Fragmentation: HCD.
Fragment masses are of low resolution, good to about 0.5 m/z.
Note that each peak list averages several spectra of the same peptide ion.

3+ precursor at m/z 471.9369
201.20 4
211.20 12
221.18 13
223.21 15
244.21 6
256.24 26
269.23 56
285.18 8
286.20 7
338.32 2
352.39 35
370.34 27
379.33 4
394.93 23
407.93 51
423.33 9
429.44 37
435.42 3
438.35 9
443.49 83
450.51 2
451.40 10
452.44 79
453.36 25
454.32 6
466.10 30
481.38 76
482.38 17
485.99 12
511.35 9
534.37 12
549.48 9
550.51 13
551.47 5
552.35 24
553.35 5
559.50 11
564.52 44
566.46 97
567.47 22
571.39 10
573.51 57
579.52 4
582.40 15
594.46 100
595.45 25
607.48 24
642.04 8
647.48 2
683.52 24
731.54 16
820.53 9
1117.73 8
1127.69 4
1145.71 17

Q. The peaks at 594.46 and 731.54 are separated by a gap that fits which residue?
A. A gap of 137.08 fits histidine (H), residue mass 137.06.

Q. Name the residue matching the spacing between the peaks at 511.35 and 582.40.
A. Here the gap is 71.05, a match for alanine (A) with its residue mass of 71.04.

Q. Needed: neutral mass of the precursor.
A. First m/z − 1.00728, then × 3: 1412.789 Da.

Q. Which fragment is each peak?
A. 269.23 [y2]; 511.35 [y4]; 582.40 [y5]; 683.52 [y6]; 820.53 [y7]; 256.24 [b2]; 481.38 [b4]; 594.46 [b5]; 731.54 [b6]; 452.44 [b8^2+]; 1145.71 [b10]; 573.51 [b10^2+]; 642.04 [b11^2+]; 407.93 [b7-H2O^2+]; 443.49 [b8-H2O^2+]; 1127.69 [b10-H2O]; 564.52 [b10-H2O^2+]; 566.46 [a5]; 466.10 [parent-H2O^3+]; 482.38 [b4 isotope]; 595.45 [b5 isotope]

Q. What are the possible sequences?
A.
  RVPQLHTALEHI [99%]

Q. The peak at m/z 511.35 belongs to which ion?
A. The ion y4 gives the peak at m/z 511.35; it corresponds to the last 4 residues (LEHI), charge 1+.

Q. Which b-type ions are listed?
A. b2, b4, b5, b6, b8, b10 and b11.